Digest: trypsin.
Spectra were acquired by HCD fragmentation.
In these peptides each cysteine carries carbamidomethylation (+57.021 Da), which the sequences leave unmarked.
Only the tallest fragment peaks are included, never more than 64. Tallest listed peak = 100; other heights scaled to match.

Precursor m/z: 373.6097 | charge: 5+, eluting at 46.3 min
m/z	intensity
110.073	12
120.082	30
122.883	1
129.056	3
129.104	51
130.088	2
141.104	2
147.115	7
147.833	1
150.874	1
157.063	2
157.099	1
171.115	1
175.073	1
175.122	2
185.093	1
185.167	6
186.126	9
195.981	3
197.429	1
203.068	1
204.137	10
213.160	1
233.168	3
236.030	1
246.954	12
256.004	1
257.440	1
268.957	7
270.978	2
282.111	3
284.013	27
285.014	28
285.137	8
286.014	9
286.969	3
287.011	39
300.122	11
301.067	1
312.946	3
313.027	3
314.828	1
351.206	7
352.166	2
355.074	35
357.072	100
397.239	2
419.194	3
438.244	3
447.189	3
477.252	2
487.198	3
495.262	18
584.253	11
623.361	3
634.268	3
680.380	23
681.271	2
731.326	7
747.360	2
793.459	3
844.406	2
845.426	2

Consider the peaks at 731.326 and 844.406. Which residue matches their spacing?
The residue mass of leucine or isoleucine (L/I) is 113.084, which matches the gap of 113.080.

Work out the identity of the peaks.
147.12 y1 | 204.14 y2 | 351.21 y3 | 438.24 y4 | 495.26 y5 | 623.36 y6 | 680.38 y7 | 793.46 y8 | 397.24 y8(2+) | 185.09 b2 | 300.12 b3 | 447.19 b4 | 584.25 b5 | 731.33 b6 | 844.41 b7 | 129.10 y1-H2O | 130.09 y1-NH3 | 186.13 y2-H2O | 477.25 y5-H2O | 282.11 b3-H2O | 157.10 a2 | 419.19 a4 | 487.20 internal SDFH | 110.07 Imm-H | 120.08 Imm-F

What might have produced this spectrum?
PSDFHFLKVIGKGSFGK, high, 99%

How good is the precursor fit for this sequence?
Since the calculated m/z is 373.6081, the error works out to +4.2 ppm.

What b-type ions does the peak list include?
b2, b3, b4, b5, b6 and b7.

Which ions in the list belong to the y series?
y1, y2, y3, y4, y5, y6, y7 and y8.

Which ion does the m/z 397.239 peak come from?
m/z: 397.239 | Ion: y8(2+) | Description: the last 8 residues (IGKGSFGK), charge 2+